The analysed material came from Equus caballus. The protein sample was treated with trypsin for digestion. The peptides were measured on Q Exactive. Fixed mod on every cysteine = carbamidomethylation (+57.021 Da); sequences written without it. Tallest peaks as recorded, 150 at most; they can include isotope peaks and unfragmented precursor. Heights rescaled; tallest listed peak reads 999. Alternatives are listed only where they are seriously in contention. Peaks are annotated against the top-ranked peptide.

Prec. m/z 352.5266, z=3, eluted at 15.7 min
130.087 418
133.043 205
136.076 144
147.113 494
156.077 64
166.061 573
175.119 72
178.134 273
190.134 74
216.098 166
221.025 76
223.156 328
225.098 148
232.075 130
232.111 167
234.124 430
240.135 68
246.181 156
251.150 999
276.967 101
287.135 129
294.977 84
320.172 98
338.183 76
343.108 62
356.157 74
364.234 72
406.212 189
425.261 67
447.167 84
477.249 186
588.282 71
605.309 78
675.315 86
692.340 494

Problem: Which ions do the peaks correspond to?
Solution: y1-NH3 at 130.087 | C(cam) immonium at 133.043 | y1 at 147.113 | a2 at 223.156 | AC internal at 232.075 | b4²⁺ at 240.135 | b2 at 251.150 | b3 at 364.234 | y6-NH3 at 675.315 | y6 at 692.340

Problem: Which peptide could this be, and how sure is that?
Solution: HLLDACKAK
Assignment confidence: fairly high

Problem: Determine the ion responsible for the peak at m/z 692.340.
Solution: The ion y6 accounts for m/z 692.340: the last 6 residues (DACKAK), charge 1+.